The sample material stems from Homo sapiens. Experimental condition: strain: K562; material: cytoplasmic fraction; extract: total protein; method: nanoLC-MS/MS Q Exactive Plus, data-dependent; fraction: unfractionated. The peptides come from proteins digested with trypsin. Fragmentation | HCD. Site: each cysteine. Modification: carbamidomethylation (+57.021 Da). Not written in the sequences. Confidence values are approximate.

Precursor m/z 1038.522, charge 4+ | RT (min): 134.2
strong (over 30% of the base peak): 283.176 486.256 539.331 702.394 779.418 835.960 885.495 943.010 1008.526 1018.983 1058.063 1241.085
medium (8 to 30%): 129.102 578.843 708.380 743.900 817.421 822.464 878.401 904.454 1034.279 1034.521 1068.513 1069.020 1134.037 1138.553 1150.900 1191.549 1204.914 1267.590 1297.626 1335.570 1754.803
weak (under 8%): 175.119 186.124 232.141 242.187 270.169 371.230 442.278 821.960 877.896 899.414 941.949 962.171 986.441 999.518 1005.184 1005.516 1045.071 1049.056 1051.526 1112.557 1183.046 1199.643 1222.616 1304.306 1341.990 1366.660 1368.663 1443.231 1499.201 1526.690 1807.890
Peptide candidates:
  KLEDGPKFLKSGDAAIVDMVPGKPMCVESFSDYPPLGR (confident, 99%)
Formula: C185H292N46O56S3
Theoretical neutral mass: 4150.0577 Da
Bond coverage: 26 of 37
Order taken from the database: K1-L2, G5-K10, S11-D13, P21-G22, P24-M25, P35-L36
Peak identities:
175.119 → y1
186.124 → internal GK
232.141 → y2
242.187 → b2
270.169 → y5(2+)
283.176 → internal GPK
371.230 → b3
442.278 → y4
486.256 → b4
539.331 → y5
578.843 → b10(2+)
702.394 → y6
708.380 → b13(2+)
743.900 → b14(2+)
779.418 → b15(2+)
817.421 → y7
835.960 → b16(2+)
877.896 → y15(2+)
878.401 → y15(2+) isotope
885.495 → b17(2+)
904.454 → y8
941.949 → y16(2+)
943.010 → b18(2+)
962.171 → b27(3+)
999.518 → b19-H2O(2+)
1005.184 → b28(3+)
1005.516 → b28(3+) isotope
1008.526 → b19(2+)
1018.983 → y18(2+)
1049.056 → b20-H2O(2+)
1051.526 → y9
1058.063 → b20(2+)
1068.513 → y19(2+)
1069.020 → y19(2+) isotope
1134.037 → y20(2+)
1138.553 → y10
1183.046 → y21-NH3(2+)
1191.549 → y21(2+)
1204.914 → b33(3+)
1222.616 → y34(3+)
1241.085 → y22(2+)
1267.590 → y11
1297.626 → y23(2+)
1366.660 → y12
1368.663 → y25(2+)
1526.690 → y13
1754.803 → y15